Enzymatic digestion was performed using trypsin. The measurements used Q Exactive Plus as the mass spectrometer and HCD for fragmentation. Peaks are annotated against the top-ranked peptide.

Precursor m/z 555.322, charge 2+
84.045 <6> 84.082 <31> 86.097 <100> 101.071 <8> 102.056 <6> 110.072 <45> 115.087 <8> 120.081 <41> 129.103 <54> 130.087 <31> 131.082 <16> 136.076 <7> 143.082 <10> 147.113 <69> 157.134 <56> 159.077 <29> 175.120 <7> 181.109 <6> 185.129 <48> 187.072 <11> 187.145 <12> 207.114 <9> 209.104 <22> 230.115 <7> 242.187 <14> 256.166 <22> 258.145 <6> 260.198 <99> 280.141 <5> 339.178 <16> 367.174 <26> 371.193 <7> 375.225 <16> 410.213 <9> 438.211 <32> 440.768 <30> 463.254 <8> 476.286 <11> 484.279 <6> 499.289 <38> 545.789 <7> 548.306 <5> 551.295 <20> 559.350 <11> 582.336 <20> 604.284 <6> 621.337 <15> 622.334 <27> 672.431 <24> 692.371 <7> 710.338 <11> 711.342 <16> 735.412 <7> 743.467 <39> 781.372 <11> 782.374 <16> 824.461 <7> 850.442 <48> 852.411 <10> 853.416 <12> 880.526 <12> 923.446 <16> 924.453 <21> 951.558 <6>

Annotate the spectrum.
K-NH3 immonium (84.082) | L/I immonium (86.097) | H immonium (110.072) | AA-CO internal (115.087) | y1-H2O+ (129.103) | y1-NH3+ (130.087) | a2+ (131.082) | AA internal (143.082) | y1+ (147.113) | AL-CO internal (157.134) | b2+ (159.077) | AH-CO internal (181.109) | AL internal (185.129) | AH internal (209.104) | b3+ (230.115) | y2-H2O+ (242.187) | ALA internal (256.166) | y2+ (260.198) | AAH internal (280.141) | a4+ (339.178) | b4+ (367.174) | y3+ (375.225) | a5+ (410.213) | b5+ (438.211) | y8++ (440.768) | y9++ (476.286) | b6+ (551.295) | y5+ (559.350) | b7+ (622.334) | y6+ (672.431) | b8+ (735.412) | y7+ (743.467) | b9+ (850.442) | y8+ (880.526) | y9+ (951.558)

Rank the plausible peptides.
SAAHALALDLK, confident, 99%

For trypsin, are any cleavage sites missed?
No missed sites.

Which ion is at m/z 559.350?
The peak at m/z 559.350 belongs to y5+, i.e. the last 5 residues (ALDLK), charge 1+.

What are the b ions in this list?
b2, b3, b4, b5, b6, b7, b8 and b9.